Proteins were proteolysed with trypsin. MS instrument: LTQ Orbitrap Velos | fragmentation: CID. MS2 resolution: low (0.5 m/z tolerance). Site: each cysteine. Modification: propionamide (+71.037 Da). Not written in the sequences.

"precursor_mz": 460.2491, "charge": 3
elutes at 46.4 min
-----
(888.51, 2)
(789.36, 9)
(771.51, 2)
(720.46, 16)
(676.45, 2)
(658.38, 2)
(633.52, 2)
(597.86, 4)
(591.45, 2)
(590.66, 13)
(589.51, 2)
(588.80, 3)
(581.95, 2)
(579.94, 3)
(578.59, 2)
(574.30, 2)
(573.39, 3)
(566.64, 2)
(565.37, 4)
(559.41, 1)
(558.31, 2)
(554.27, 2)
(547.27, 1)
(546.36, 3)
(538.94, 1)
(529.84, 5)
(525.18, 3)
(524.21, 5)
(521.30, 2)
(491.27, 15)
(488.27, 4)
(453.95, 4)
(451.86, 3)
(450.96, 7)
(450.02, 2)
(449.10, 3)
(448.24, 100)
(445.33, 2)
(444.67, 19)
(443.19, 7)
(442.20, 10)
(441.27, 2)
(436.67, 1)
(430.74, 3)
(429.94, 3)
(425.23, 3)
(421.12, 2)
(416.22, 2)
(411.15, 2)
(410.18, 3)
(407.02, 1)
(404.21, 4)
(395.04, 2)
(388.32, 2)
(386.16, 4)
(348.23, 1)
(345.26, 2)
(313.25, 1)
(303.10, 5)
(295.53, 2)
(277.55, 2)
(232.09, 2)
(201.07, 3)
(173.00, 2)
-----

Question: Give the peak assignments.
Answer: y3 at 303.10; y4 at 404.21; b4-H2O at 410.18; b8++ at 444.67; b9++ at 488.27; y5 at 491.27; y11++ at 597.86; b6 at 676.45; b7 at 789.36; b8 at 888.51

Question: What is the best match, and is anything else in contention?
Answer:
1) LAQDFTLVSTAGR, probability 99%

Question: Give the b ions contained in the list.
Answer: b6, b7, b8 and b9.

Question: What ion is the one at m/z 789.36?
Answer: m/z 789.36 is identified as b7, representing the first 7 residues (LAQDFTL), charge 1+.

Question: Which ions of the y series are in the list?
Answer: y3, y4, y5 and y11.

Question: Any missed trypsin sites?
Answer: Count: 0.